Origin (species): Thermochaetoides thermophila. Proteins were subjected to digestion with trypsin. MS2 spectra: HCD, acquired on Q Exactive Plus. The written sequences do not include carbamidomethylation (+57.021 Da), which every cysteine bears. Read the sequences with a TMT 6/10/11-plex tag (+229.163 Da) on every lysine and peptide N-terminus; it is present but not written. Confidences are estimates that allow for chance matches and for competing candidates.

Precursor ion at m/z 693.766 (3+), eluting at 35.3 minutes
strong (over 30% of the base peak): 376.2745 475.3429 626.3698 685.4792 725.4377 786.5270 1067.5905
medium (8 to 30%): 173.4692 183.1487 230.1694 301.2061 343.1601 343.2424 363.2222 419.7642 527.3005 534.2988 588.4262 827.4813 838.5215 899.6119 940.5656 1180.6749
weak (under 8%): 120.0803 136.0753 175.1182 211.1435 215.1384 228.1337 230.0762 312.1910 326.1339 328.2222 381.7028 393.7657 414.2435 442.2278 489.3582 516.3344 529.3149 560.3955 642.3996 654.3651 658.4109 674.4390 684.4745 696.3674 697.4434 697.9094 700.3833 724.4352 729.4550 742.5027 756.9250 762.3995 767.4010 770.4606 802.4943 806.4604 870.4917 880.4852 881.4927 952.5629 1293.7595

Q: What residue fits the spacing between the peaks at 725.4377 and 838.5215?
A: The match is leucine or isoleucine (L/I): gap 113.0838, residue mass 113.0841.

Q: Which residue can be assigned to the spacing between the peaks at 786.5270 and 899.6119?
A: The gap comes to 113.0849. The residue that fits is leucine or isoleucine (L/I), residue mass 113.0841.

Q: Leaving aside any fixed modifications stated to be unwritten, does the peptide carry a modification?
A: Modifications to report: none.

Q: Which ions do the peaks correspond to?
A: y(1) (376.27); y(2) (475.34); y(3) (588.43); y(4) (685.48); y(4)^2 (343.24); y(5) (786.53); y(5)^2 (393.77); y(6) (899.61); b(1) (301.21); b(3) (527.30); b(4) (626.37); b(5) (725.44); b(6) (838.52); b(7) (952.56); b(8) (1067.59); b(9) (1180.67); b(10) (1293.76); a(5) (697.44); internal-PL-CO (183.15); internal-PL (211.14); internal-IT (215.14); internal-LN (228.13); internal-ND (230.08); internal-ITP (312.19); internal-LIT (328.22); internal-LND (343.16); internal-VLND (442.23); cleaved tag (230.17)

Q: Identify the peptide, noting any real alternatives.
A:
  APEVVLNDLITPLVK: high
Probable co-eluting peptide: EAVIQGIINLQNALK, 3+, precursor 694.76. Ions: y(2) (489.36); b(3) (529.31); y(3) (560.40); b(4) (642.40); y(4) (674.44); b(5) (770.46); y(5) (802.49); b(6) (827.48); b(7) (940.57)